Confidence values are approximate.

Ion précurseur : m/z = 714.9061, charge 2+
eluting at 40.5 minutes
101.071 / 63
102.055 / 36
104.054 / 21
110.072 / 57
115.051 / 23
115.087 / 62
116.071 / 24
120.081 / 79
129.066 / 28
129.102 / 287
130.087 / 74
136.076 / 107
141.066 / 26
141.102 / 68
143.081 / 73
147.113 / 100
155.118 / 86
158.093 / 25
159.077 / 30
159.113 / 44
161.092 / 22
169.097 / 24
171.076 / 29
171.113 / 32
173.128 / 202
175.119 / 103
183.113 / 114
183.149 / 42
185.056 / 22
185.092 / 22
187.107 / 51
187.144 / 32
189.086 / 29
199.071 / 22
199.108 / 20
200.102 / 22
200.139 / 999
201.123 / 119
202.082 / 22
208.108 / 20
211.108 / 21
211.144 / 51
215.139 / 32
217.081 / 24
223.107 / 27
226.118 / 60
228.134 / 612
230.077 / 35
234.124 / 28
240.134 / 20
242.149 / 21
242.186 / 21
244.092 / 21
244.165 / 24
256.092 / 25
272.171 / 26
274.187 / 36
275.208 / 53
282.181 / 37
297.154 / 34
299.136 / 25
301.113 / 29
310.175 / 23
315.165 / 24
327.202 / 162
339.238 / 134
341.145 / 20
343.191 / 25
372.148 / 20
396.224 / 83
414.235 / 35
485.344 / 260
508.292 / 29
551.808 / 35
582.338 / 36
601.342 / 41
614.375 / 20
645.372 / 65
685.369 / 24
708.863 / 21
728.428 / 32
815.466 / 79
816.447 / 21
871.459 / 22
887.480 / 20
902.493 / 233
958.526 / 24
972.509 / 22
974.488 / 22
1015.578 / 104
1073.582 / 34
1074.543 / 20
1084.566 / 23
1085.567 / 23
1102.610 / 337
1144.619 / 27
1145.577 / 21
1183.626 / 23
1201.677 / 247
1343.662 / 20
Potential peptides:
  NIVSLSSNEPLKK [confident]
Modified residues: none | Molecular formula: C62H109N17O21 | Precursor mass error: -0.5 ppm | Bond coverage: 9 of 12 | Order taken from the database: N1-I2, N8-E9, P10-L11
Peak assignments:
* 147.11 = y1
* 275.21 = y2
* 485.34 = y4
* 728.43 = y6
* 815.47 = y7
* 902.49 = y8
* 1015.58 = y9
* 508.29 = y9++
* 1102.61 = y10
* 551.81 = y10++
* 1201.68 = y11
* 601.34 = y11++
* 228.13 = b2
* 327.20 = b3
* 414.24 = b4
* 129.10 = y1-H2O
* 130.09 = y1-NH3
* 211.11 = b2-NH3
* 310.18 = b3-NH3
* 396.22 = b4-H2O
* 200.14 = a2
* 159.11 = int VS-CO
* 169.10 = int VS-H2O
* 173.13 = int SL-CO
* 183.11 = int SL-H2O
* 183.15 = int PL-CO
* 187.11 = int VS
* 201.12 = int SL
* 202.08 = int SN
* 211.14 = int PL
* 242.19 = int LK
* 244.09 = int NE
* 339.24 = int PLK
* 341.15 = int NEP
* 102.06 = immonium E

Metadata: The sample was taken from Drosophila melanogaster. The proteins underwent trypsin digestion. Data were collected with HCD fragmentation on Q Exactive.